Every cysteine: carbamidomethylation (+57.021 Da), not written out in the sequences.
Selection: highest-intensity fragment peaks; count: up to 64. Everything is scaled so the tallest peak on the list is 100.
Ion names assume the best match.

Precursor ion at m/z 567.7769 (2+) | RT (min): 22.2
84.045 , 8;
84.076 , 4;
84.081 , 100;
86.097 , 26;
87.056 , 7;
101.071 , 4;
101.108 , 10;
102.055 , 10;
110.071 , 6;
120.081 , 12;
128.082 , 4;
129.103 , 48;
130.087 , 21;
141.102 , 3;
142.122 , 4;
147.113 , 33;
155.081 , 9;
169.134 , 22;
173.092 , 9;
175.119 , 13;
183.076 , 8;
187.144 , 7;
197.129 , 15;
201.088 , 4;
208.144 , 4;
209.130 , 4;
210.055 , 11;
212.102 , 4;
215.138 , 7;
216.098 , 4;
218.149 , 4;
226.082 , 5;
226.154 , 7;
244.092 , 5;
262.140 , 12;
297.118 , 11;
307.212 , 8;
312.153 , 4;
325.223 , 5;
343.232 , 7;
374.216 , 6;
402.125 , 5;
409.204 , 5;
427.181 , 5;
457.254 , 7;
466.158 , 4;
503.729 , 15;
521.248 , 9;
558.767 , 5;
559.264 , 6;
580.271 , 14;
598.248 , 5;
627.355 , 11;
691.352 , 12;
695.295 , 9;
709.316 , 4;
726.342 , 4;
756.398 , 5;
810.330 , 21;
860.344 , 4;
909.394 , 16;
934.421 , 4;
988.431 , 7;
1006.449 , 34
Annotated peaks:
- 84.081: imm K-NH3
- 87.056: imm N
- 101.108: a1
- 120.081: imm F
- 129.103: y1-H2O
- 130.087: y1-NH3
- 147.113: y1
- 208.144: b2-H2O
- 209.130: b2-NH3
- 226.154: b2
- 262.140: y2
- 307.212: b3-H2O
- 312.153: internal PVD
- 325.223: b3
- 402.125: internal DDGN
- 409.204: y3
- 427.181: internal PVDD
- 503.729: y9^2+
- 558.767: prec-H2O^2+
- 559.264: prec-NH3^2+
- 580.271: y5
- 598.248: internal PVDDGN
- 695.295: y6
- 709.316: b7-NH3
- 726.342: b7
- 810.330: y7
- 909.394: y8
- 988.431: b9
- 1006.449: y9
Candidate: KPVDDGNFDK
Match probability: 0.99
Chemical formula: C49H75N13O18
Error: +3.5 ppm
Bond coverage: 8 of 9
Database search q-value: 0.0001
From protein: 26S proteasome non-ATPase regulatory subunit 6 (rpn-7, Q20585)
Observed mass: 1133.539 Da
Order not fixed by the main ion series: G6-N7

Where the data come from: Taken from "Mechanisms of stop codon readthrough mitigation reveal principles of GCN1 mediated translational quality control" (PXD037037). The study covers Caenorhabditis elegans and Homo sapiens. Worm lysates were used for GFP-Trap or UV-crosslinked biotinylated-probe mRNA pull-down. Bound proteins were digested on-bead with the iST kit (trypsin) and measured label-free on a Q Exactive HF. Enzyme: trypsin. The measurements used Q Exactive HF as the mass spectrometer and HCD for fragmentation.